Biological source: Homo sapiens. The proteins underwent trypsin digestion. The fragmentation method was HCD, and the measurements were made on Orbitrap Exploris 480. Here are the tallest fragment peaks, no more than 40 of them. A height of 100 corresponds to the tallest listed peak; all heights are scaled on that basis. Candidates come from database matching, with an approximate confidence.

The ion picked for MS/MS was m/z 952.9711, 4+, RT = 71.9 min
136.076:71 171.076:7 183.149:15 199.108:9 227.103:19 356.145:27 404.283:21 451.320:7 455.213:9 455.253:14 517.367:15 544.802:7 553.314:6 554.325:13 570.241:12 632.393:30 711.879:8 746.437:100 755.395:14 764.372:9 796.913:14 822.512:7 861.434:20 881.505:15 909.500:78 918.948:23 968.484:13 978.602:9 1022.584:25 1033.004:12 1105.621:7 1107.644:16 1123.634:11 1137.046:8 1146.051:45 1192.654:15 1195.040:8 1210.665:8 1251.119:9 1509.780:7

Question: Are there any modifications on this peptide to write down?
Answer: Yes, this peptide has a TMTpro tag on the N-terminus, phosphorylation on T17 and a TMTpro tag on K28.

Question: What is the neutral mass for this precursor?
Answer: Mass (neutral) 3807.855 Da, computed as (m/z − 1.00728) × 4.

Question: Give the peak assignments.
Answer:
y1 +K(tmtpro)	451.320
y4 +SQR	822.512
y6 +GV	978.602
y7 +E	1107.644
y7^2+	554.325
y10^2+ +AED	711.879
y11 +S	1509.780
y11^2+	755.395
y18^2+	1195.040
b1 +(tmtpro)-V	404.283
b2 +L	517.367
b3 +D	632.393
b4 +N	746.437
b5 +Y	909.500
b6 +L	1022.584
b7 +T	1123.634
b8 +S	1210.665
y12-98^2+	796.913
y13-98^2+	861.434
y14-98^2+	918.948
y15-98^2+	968.484
y16-98^2+	1033.004
y18-98^2+	1146.051
y20-98^2+	1251.119
b7-18	1105.621
b8-18	1192.654
a5	881.505
internal PE-28	199.108
internal PE	227.103
internal PEE	356.145
internal PEEV	455.213
internal PEEVD	570.241
Y immonium	136.076

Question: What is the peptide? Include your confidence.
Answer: (tmtpro)-VLDNYLTSPLPEEVDET(ph)SAEDEGVSQRK(tmtpro) [fairly high]

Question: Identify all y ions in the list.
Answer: y1, y4, y6, y7, y10, y11 and y18.

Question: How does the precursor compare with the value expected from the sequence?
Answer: With a calculated m/z of 952.9720, the error comes to -0.9 ppm.

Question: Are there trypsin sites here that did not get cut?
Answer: Uncut after R27; total 1.